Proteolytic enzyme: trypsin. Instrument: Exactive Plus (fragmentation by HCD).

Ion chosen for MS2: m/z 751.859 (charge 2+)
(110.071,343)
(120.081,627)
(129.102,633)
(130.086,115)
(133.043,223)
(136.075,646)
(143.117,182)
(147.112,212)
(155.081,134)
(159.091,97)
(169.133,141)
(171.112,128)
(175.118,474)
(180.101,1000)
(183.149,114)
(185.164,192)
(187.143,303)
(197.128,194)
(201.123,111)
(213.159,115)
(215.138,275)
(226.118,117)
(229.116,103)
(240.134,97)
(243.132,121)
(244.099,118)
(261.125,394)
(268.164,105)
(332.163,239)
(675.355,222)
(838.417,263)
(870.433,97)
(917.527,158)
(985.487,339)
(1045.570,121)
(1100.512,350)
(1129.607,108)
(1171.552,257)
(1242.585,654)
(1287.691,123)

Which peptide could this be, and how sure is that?
* LM(+15.99)AADFYSGWGIR (99%)

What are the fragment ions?
F immonium (120.08), Y immonium (136.08), internal-GI-CO (143.12), W immonium (159.09), internal-GI (171.11), y1 (175.12), b2-CH4SO (197.13), b2 (261.13), b3-CH4SO (268.16), b3 (332.16), y6 (675.36), y7 (838.42), y8 (985.49), y9 (1100.51), y10 (1171.55), y11 (1242.59)

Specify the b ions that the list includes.
b2 and b3.